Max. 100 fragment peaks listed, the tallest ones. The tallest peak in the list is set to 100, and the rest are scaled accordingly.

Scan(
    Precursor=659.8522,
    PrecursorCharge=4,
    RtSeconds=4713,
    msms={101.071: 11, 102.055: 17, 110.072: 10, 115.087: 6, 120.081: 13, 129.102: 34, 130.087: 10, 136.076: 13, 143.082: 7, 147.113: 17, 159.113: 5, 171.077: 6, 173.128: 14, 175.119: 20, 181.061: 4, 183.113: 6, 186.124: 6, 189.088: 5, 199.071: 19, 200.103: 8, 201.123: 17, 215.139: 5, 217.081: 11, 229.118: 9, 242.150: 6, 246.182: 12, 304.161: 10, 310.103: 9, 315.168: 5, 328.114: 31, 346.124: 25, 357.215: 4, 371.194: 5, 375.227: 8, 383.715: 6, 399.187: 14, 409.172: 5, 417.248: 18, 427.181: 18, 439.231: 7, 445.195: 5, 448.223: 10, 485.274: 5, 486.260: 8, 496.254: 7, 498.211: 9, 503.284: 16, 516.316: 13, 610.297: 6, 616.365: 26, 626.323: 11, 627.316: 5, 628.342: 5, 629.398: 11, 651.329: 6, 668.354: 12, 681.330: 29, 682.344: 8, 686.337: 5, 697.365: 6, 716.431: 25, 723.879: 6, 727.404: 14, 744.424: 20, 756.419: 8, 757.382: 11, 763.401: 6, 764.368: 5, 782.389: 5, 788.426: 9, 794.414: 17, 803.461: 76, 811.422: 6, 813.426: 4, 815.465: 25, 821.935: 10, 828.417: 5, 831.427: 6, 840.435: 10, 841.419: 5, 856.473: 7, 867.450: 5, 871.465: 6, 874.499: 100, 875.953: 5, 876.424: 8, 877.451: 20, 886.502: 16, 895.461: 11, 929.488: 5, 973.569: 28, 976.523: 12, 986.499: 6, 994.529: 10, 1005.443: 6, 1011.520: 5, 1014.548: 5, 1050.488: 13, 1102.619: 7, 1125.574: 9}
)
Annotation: Q immonium 101.071 | E immonium 102.055 | H immonium 110.072 | y1-H2O 129.102 | y1-NH3 130.087 | y1 147.113 | a2 159.113 | int(GAA) 200.103 | y2 246.182 | y3-H2O 357.215 | int(IQE) 371.194 | y3 375.227 | b9-H2O(2+) 439.231 | y4-H2O 485.274 | y4-NH3 486.260 | b5 496.254 | y4 503.284 | b6 610.297 | y5 616.365 | y13(2+) 628.342 | b7 681.330 | y6-NH3 727.404 | y6 744.424 | y16(2+) 756.419 | b16(2+) 763.401 | b8 794.414 | y17-NH3(2+) 813.426 | y7 815.465 | y17(2+) 821.935 | b18-H2O(2+) 831.427 | b18(2+) 840.435 | b19-NH3(2+) 867.450 | y18(2+) 871.465 | b19(2+) 875.953 | b9-H2O 877.451 | y8 886.502 | b9 895.461 | b10-H2O 976.523 | b10 994.529 | y10 1014.548 | b11 1125.574
Best hit: SVTHANALTVMGKASGPGAAAQIQEVK [very high]
Modifications: none
Calculated monoisotopic mass: 2635.3752 Da
Precursor mass error: +1.7 ppm
Species: Mus musculus
Order not fixed by the main ion series: S1-A5, G12-A14, S15-G16

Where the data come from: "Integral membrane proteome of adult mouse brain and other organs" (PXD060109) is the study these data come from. The sample comes from Mus musculus. The sample: genotype: wild type; material: lung; extract: integral membrane fraction (carbonate-extracted); time: adult. Proteins were cut into peptides with trypsin.